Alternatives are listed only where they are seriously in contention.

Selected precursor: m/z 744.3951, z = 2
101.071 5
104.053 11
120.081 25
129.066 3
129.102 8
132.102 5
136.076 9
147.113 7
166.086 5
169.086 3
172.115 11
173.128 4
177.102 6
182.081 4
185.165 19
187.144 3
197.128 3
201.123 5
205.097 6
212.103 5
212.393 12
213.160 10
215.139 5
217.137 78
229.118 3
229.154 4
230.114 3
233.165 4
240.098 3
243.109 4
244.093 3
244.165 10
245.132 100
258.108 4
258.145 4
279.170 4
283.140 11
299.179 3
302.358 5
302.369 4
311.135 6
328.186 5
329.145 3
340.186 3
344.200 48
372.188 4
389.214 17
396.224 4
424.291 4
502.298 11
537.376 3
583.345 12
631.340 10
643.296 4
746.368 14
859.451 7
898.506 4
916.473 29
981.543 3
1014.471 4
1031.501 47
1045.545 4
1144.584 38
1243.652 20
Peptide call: MLVIDGLDELNQK (near certain)
Formula: C64H110N16O22S
Monoisotopic mass: 1486.7701 Da
Share of listed intensity explained: 70%
Specificity: one end was not made by the enzyme
Order taken from the database: M1-L2, N11-Q12
Identified fragments:
101.071 5 immonium Q
104.053 11 immonium M
120.081 25 n/a
129.066 3 n/a
129.102 8 y1-H2O+
132.102 5 n/a
136.076 9 n/a
147.113 7 y1+
166.086 5 n/a
169.086 3 n/a
172.115 11 n/a
173.128 4 n/a
177.102 6 n/a
182.081 4 n/a
185.165 19 LV-CO internal
187.144 3 n/a
197.128 3 n/a
201.123 5 ID-CO internal
205.097 6 n/a
212.103 5 n/a
212.393 12 n/a
213.160 10 LV internal
215.139 5 n/a
217.137 78 a2+
229.118 3 ID internal
229.154 4 n/a
230.114 3 n/a
233.165 4 n/a
240.098 3 n/a
243.109 4 NQ internal
244.093 3 n/a
244.165 10 n/a
245.132 100 b2+
258.108 4 n/a
258.145 4 y2-NH3+
279.170 4 n/a
283.140 11 n/a
299.179 3 n/a
302.358 5 n/a
302.369 4 n/a
311.135 6 n/a
328.186 5 VID internal
329.145 3 n/a
340.186 3 n/a
344.200 48 b3+
372.188 4 y3-NH3+
389.214 17 y3+
396.224 4 n/a
424.291 4 n/a
502.298 11 y4+
537.376 3 n/a
583.345 12 n/a
631.340 10 y5+
643.296 4 n/a
746.368 14 y6+
859.451 7 y7+
898.506 4 n/a
916.473 29 y8+
981.543 3 n/a
1014.471 4 y9-NH3+
1031.501 47 y9+
1045.545 4 n/a
1144.584 38 y10+
1243.652 20 y11+

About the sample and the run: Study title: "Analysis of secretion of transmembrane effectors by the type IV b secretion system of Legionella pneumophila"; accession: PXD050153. The sample analysed here came from Legionella pneumophila. Enzyme used for proteolysis: trypsin. Fragmentation: HCD; instrument: Q Exactive.